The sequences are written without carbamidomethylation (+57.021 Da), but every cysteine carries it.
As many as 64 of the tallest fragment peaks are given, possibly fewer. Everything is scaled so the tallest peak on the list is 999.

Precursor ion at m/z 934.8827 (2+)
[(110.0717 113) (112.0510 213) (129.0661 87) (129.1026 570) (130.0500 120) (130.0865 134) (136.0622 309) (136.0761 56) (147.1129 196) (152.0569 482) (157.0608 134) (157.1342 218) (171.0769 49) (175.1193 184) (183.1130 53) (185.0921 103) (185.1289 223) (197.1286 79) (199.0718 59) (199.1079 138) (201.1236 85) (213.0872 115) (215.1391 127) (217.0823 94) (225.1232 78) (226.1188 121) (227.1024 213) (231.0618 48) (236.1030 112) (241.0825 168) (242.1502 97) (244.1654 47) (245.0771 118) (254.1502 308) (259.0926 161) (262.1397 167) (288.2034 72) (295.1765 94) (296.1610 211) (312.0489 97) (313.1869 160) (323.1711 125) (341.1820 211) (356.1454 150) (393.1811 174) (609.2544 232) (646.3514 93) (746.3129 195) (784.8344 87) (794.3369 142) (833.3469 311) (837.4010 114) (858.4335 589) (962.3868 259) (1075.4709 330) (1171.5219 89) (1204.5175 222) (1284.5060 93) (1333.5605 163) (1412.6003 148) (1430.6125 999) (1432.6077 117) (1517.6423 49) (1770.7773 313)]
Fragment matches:
147.1129 y1 +K
262.1397 y2 +D
393.1811 y3 +M
609.2544 y5 +SE
746.3129 y6 +H
833.3469 y7 +S
962.3868 y8 +E
1075.4709 y9 +L
1204.5175 y10 +E
1333.5605 y11 +E
1430.6125 y12 +P
1517.6423 y13 +S
185.1289 b2 +AL
129.1026 y1-H2O
130.0865 y1-NH3
1412.6003 y12-H2O
254.1502 b3-H3PO4
341.1820 b4-H3PO4
157.1342 a2
185.0921 int. SP
199.0718 int. ES-H2O
199.1079 int. PE-CO
217.0823 int. ES
227.1024 int. PE
241.0825 int. EE-H2O
259.0926 int. EE
356.1454 int. PEE
110.0717 Imm-H
Sequence: ALS[Phospho]SPEELESHSEMDK, probability 65% / ALSS[Phospho]PEELESHSEMDK, probability 30%
Positional isomers that this scan does not fully resolve.

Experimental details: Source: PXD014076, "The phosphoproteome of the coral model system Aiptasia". The sample was prepared from Exaiptasia diaphana. Recorded for this sample: material: whole anemones; extract: TiO2 phosphopeptide enrichment after high pH fractionation. Protease used: trypsin. Fragment m/z values are singly charged equivalents where a charge could be assigned, and as recorded otherwise.